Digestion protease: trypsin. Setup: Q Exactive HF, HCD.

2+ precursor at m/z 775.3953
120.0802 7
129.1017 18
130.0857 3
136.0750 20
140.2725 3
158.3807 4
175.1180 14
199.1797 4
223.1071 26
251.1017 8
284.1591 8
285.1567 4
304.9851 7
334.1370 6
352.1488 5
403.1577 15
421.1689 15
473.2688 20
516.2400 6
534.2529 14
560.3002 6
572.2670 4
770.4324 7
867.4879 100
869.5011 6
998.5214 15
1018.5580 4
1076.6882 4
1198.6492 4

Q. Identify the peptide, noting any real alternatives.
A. SYTSLMPPLSPQTK (near certain)

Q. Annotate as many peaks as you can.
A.
473.27 y4
560.30 y5
770.43 y7
867.49 y8
998.52 y9
1198.65 y11
251.10 b2
352.15 b3
129.10 y1-H2O
130.09 y1-NH3
334.14 b3-H2O
421.17 b4-H2O
534.25 b5-H2O
223.11 a2
136.08 Y immonium

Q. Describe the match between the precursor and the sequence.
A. Calc. m/z 775.4002, error -6.3 ppm.

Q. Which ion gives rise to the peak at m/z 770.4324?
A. Assignment for m/z 770.4324: y7, i.e. the last 7 residues (PLSPQTK), charge 1+.